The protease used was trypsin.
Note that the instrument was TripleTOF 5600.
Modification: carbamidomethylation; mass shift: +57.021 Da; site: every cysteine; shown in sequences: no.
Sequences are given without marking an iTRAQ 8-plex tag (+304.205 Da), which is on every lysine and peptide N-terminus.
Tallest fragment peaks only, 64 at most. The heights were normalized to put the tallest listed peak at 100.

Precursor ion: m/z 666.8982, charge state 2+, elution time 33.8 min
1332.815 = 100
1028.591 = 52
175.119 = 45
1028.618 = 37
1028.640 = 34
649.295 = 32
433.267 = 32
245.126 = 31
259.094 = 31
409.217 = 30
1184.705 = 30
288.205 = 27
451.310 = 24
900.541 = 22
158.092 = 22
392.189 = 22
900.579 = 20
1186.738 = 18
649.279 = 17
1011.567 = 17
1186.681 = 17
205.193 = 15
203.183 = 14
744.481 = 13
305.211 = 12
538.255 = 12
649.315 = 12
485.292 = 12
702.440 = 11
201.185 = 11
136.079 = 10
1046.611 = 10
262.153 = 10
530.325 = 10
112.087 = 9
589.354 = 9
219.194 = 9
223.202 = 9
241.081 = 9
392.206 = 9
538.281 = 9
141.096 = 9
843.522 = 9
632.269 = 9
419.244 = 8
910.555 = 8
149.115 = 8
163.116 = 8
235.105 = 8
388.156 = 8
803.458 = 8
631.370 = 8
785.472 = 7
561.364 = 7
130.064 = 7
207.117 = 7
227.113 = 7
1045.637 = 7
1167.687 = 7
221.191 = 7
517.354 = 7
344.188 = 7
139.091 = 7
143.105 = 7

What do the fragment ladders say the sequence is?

The precursor appears at m/z 666.8982 with charge 2+; its neutral mass is 1331.782 Da.

y-ion ladder, read starting at the C-terminus, from H2O plus a proton (19.018):
y1 175.119: +156.101 = R
y2 288.205: +113.086 = L/I
y4 530.325: +242.120 = a gap consistent with E + L/I, or N + Q
y5 631.370: +101.045 = T
y7 843.522: +212.152 = a gap consistent with L/I + V
y8 900.541: +57.019 = G
From the final y ion to the whole peptide (MH+): 432.25 = Q with the terminal +304.21

b ions: N-terminus first, starting mass one proton (1.007):
b1 433.267: +432.260 = Q with the terminal +304.21
b 589.354: +156.087 = a gap consistent with R, or G + V
b 702.440: +113.086 = L/I

Across the two ladders, b 589.354 to the complement of y 843.522: 99.08 = V

Reading, N- to C-terminus: QGVLT{242.120}LR (unresolved stretches are given as masses). Mass does not tell L from I, so L stands for either.

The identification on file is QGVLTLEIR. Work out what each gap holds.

Gap 242.120 -> LE (242.127)
Calculated mass 1331.808 Da; observed 1331.782 Da.

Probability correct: 99%
Labelled peaks:
m/z 112.087: Imm-R-NH3
m/z 158.092: y1-NH3
m/z 175.119: y1
m/z 288.205: y2
m/z 305.211: tag ion
m/z 433.267: b1
m/z 530.325: y4
m/z 561.364: a3
m/z 589.354: b3
m/z 631.370: y5
m/z 702.440: b4
m/z 785.472: b5-H2O
m/z 843.522: y7
m/z 900.541: y8
m/z 1028.591: b7-NH3